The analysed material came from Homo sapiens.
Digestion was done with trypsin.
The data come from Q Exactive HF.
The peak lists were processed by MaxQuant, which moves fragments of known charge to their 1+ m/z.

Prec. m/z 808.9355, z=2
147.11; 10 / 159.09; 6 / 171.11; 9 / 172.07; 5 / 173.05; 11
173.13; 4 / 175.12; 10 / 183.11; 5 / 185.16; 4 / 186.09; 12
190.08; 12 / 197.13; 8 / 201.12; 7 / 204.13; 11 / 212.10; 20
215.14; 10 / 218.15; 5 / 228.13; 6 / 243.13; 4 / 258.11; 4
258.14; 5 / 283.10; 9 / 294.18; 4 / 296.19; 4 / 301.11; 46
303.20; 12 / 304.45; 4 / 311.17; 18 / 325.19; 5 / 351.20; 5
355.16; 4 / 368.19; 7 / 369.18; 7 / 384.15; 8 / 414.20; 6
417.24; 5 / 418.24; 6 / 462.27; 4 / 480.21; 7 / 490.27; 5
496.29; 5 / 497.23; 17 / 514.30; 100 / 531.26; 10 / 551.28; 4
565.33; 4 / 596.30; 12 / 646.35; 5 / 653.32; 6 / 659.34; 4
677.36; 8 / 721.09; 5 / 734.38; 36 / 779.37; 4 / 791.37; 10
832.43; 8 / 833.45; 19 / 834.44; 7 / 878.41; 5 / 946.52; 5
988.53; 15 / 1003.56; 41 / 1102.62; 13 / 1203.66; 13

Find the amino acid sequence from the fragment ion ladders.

Charge 2+ and m/z 808.9355 put the neutral mass of the precursor at 1615.856 Da.

For the y series, read from the C-terminus and start from water plus a proton (19.018):
y1 147.11: +128.09 = K
y2 204.13: +57.02 = G
y3 303.20: +99.07 = V
y4 417.24: +114.04 = N
y5 514.30: +97.06 = P
y6 677.36: +163.06 = Y
y7 734.38: +57.02 = G
y8 833.45: +99.07 = V
y9 946.52: +113.07 = L/I
y10 1003.56: +57.04 = G
y11 1102.62: +99.06 = V
y12 1203.66: +101.04 = T
Between the last y ion and the whole peptide (MH+): 413.20 = an unresolved gap

b ions in order from the N-terminus, measured from a proton (1.007):
b2 173.05: +172.04 = a gap that fits D + G (order open)
b3 301.11: +128.06 = Q
b4 414.20: +113.09 = L/I

So far the sequence reads <172.04>QLTVGLVGYPNVGK, with masses in place of the unread parts. Mass does not tell L from I, so L stands for either.

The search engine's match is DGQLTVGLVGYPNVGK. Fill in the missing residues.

172.04 = DG (calculated 172.048)
Peptide mass: 1615.857 Da (calculated).

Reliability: very strong
Fragment matches: y1 (147.11) | y2 (204.13) | y3 (303.20) | y4 (417.24) | y5 (514.30) | y6 (677.36) | y7 (734.38) | y8 (833.45) | y9 (946.52) | y10 (1003.56) | y11 (1102.62) | y12 (1203.66) | b2 (173.05) | b3 (301.11) | b4 (414.20) | b3-H2O (283.10) | b6-H2O (596.30) | b7-H2O (653.32) | int(GL) (171.11) | int(TV-CO) (173.13) | int(TV-H2O) (183.11) | int(GQ) (186.09) | int(LT-H2O) (197.13) | int(TV) (201.12) | int(PN) (212.10) | int(LT) (215.14) | int(TVG) (258.14) | int(PNV) (311.17) | int(PNVG) (368.19)